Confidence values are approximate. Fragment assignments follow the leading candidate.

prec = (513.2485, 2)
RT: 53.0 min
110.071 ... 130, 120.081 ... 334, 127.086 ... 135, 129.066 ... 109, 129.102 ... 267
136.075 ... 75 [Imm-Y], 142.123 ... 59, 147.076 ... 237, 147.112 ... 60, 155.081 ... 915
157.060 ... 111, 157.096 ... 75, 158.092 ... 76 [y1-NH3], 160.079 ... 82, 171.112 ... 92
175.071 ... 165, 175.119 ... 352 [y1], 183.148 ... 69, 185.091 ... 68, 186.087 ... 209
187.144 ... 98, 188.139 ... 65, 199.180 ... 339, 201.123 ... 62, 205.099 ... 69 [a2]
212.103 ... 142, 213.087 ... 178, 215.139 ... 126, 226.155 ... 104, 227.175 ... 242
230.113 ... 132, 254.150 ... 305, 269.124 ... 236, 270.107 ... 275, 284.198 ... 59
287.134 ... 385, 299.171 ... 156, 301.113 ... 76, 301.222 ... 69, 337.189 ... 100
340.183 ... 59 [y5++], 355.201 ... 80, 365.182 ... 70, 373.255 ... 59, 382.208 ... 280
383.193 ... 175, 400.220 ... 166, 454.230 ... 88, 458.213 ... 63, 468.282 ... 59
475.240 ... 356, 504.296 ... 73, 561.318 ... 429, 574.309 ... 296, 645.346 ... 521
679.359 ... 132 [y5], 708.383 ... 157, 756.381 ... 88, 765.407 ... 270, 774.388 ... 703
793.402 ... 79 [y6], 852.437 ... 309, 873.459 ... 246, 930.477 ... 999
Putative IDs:
1) MTNPMLYR	high, 90%
Precursor mass error: -0.9 ppm | From protein: Hydrolase, alpha/beta fold family (Rmet_1062, Q1LPH8) | Position in protein: 213-220 | Protein's organism: Cupriavidus metallidurans

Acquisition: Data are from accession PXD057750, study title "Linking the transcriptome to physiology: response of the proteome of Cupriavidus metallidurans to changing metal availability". The sample material stems from Cupriavidus metallidurans CH34. Sample conditions: medium: Tris-buffered mineral salt medium with sodium gluconate. Proteins were proteolysed with trypsin. Precursors were fragmented using HCD; instrument: Orbitrap Exploris 480.